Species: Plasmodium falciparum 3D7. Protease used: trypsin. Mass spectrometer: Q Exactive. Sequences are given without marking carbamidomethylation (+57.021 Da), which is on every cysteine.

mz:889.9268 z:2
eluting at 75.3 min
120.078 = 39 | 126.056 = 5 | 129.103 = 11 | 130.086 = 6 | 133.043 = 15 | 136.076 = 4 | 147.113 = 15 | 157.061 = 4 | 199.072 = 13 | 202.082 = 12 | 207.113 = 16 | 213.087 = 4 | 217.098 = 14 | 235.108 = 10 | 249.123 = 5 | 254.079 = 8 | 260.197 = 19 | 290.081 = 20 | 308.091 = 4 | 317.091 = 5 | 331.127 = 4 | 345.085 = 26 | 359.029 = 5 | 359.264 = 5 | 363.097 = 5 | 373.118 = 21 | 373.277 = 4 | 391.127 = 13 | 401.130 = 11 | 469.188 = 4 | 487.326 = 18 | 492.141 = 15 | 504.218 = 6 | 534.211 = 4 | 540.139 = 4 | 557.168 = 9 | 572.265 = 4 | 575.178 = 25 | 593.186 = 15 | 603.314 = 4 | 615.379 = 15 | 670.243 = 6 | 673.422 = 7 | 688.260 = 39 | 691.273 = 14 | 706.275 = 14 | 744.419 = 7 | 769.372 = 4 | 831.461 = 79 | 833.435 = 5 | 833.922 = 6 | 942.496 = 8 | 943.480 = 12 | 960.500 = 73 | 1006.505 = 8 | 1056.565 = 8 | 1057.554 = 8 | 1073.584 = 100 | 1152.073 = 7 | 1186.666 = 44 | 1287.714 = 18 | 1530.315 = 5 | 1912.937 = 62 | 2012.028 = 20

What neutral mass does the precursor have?
1777.839 Da, where the mass equals 2 times (m/z − 1.00728).

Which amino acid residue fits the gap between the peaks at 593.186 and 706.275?
The match is leucine or isoleucine (L/I): gap 113.089, residue mass 113.084.

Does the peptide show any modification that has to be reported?
Yes. Reportable: deamidation on N1.

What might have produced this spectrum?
{"N(deam)SCETLLESEQNLLK": "99%"}

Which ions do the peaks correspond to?
y9+ 1073.584, y7+ 831.461, y8+ 960.500, y10+ 1186.666, b6-H2O+ 688.260, b3-H2O+ 345.085, b5-H2O+ 575.178, int. CET-H2O 373.118, int. CE 290.081, y2+ 260.197, y11+ 1287.714, y4+ 487.326, imm C(cam) 133.043, y5+ 615.379, b4+ 492.141, b5+ 593.186, y1+ 147.113, b6+ 706.275, int. CET 391.127, y8-NH3+ 943.480, y1-H2O+ 129.103, y8-H2O+ 942.496, y9-NH3+ 1056.565, y6+ 744.419, y1-NH3+ 130.086, b3+ 363.097, y3+ 373.277

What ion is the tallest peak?
The peak at m/z 1073.584 is assigned to y9+, which represents the last 9 residues (LESEQNLLK), charge 1+.

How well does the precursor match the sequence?
With a calculated m/z of 889.9275, the error comes to -0.8 ppm.